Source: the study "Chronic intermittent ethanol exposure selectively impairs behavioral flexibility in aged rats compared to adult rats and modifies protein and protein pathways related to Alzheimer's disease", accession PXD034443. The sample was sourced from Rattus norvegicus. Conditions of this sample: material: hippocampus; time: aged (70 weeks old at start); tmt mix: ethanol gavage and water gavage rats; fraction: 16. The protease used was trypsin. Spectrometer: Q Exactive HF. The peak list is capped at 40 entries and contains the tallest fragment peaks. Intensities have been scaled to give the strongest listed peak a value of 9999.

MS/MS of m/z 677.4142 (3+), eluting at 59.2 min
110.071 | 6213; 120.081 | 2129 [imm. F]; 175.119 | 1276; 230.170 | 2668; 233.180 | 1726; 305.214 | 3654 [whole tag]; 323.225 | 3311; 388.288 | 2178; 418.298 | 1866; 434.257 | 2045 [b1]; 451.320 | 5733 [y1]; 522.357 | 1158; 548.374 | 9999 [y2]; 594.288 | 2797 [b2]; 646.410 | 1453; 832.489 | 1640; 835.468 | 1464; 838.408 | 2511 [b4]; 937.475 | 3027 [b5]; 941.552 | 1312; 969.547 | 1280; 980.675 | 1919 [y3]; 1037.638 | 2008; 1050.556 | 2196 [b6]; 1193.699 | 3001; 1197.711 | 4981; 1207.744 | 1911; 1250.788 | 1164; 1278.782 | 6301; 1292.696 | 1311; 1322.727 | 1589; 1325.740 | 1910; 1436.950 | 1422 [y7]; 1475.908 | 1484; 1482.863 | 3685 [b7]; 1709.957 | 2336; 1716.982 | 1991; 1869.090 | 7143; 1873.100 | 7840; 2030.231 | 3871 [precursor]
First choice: (+304.21)-EC(+57.02)PFVIK(+304.21)PK(+304.21) [0.99]
Modified residues: a TMTpro tag on the N-terminus, carbamidomethylation on C2, a TMTpro tag on K7 and a TMTpro tag on K9
Molecular formula: C76[13C]21H159N15[15N]6O22S
Monoisotopic mass: 2029.2216 Da
Bond coverage: 7 of 8
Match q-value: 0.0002
Measured neutral mass: 2029.221 Da